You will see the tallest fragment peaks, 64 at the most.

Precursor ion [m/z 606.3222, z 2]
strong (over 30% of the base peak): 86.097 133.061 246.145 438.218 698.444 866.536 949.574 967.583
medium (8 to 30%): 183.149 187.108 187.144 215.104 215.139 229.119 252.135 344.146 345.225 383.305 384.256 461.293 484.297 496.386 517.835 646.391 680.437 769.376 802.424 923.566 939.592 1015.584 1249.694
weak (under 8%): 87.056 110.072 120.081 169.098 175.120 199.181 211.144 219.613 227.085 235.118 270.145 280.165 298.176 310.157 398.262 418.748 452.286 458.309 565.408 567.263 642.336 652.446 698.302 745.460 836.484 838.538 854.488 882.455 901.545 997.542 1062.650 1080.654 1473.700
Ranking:
1. DVELLLMHNK, probability 35%
2. another sequence or form, probability 65%
Observed mass: 1210.630 Da
Peak identities:
| m/z | ion |
|---|---|
| 86.097 | imm. L/I |
| 87.056 | imm. N |
| 110.072 | imm. H |
| 187.108 | a(2) |
| 215.104 | b(2) |
| 344.146 | b(3) |
| 642.336 | y(5) |
| 997.542 | y(8) |

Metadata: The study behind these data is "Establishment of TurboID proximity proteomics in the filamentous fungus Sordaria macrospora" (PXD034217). The origin of the sample is Sordaria macrospora. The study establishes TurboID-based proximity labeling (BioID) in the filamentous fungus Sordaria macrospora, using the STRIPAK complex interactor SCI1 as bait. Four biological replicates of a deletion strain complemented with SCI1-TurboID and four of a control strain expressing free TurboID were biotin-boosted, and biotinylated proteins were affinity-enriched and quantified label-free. The sample: material: mycelium; medium: Sordaria Westergaard's medium with 50 nM biotin and 40 mg/L arginine; time: 4 days growth; treatment: biotin boost 10 µM, 30 min; extract: biotin affinity purification (Strep-Tactin). The proteins were cleaved with trypsin. Instrument | Q Exactive HF. Fragments with a clear isotope pattern were recalculated as singly charged ions.